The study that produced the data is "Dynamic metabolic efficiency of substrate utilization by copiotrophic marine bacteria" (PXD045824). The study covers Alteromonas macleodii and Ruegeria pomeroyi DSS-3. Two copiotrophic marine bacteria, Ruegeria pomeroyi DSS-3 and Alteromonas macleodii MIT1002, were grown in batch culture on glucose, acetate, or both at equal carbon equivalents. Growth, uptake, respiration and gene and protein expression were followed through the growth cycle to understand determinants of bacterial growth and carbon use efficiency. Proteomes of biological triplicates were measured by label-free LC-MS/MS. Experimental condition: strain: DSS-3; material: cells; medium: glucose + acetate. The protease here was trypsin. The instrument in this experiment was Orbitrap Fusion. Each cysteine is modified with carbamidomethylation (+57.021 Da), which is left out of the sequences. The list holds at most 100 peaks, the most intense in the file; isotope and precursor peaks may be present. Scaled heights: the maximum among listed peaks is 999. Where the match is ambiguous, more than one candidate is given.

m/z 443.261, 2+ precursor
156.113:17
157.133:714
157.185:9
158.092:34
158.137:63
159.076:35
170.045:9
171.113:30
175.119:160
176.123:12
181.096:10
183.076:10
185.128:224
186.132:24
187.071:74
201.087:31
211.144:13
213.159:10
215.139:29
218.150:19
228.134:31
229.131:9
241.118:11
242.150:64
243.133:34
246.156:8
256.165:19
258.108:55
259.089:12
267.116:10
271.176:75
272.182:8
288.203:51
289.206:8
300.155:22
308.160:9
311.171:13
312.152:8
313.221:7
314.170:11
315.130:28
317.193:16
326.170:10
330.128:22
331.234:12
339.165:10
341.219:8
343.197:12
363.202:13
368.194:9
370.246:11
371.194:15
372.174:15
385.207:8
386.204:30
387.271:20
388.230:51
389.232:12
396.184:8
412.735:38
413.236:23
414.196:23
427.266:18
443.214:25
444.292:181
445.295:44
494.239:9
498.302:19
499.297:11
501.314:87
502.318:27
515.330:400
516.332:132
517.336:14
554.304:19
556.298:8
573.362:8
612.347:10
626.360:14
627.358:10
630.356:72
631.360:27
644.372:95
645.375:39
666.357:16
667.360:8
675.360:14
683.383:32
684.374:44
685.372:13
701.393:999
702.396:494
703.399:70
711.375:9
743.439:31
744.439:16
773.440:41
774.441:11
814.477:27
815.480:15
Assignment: ALGEAGVLR - 99%
Modified residues: none
Monoisotopic mass: 884.5080 Da
Cleavages seen: 7 of 8
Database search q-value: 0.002
Organism: Ruegeria pomeroyi
Order taken from the database: A5-G6
Labelled peaks: {"701.393": "y7", "157.133": "a2", "702.396": "y7 M+1", "515.330": "y5", "185.128": "b2", "175.119": "y1", "516.332": "y5 M+1", "644.372": "y6", "271.176": "y2-NH3", "187.071": "int. GE", "703.399": "y7 M+2", "242.150": "b3", "158.137": "a2 M+1", "258.108": "int. GEA", "288.203": "y2", "645.375": "y6 M+1", "159.076": "int. GE-CO", "158.092": "y1-NH3", "683.383": "y7-H2O", "201.087": "int. EA", "228.134": "int. AGV", "171.113": "int. LG", "315.130": "int. GEAG", "814.477": "y8", "186.132": "b2 M+1", "300.155": "int. LGE", "387.271": "y3", "498.302": "y5-NH3", "427.266": "y4-NH3", "815.480": "y8 M+1", "371.194": "b4", "517.336": "y5 M+2", "626.360": "y6-H2O", "343.197": "a4", "176.123": "y1 M+1", "370.246": "y3-NH3", "183.076": "int. EA-H2O", "627.358": "y6-H2O M+1", "213.159": "int. VL", "272.182": "y2-NH3 M+1", "341.219": "int. AGVL", "289.206": "y2 M+1"}